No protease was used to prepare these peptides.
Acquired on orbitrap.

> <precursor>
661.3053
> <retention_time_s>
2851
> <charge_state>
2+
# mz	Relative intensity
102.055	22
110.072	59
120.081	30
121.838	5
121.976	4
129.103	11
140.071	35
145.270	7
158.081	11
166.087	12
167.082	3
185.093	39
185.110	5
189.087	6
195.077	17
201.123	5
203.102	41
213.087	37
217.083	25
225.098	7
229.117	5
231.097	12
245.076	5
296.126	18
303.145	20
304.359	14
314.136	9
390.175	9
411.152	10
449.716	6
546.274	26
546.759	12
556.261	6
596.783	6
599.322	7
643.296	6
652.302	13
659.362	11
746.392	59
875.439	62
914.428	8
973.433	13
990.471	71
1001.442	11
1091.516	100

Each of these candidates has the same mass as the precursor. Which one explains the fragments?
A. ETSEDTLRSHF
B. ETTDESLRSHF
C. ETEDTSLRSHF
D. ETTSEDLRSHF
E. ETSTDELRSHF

It is B, ETTDESLRSHF.

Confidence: 0.99
Ion assignments:
- 102.055: a1
- 110.072: imm(H)
- 120.081: imm(F)
- 166.087: y1
- 189.087: int. TD-CO
- 201.123: int. SL
- 203.102: a2
- 213.087: b2-H2O
- 217.083: int. TD
- 225.098: int. SH
- 231.097: b2
- 245.076: int. DE
- 303.145: y2
- 314.136: b3-H2O
- 390.175: y3
- 546.274: y4
- 596.783: y10^2+
- 652.302: parent-H2O^2+
- 659.362: y5
- 746.392: y6
- 875.439: y7
- 914.428: b8-H2O
- 973.433: y8-NH3
- 990.471: y8
- 1001.442: b9-H2O
- 1091.516: y9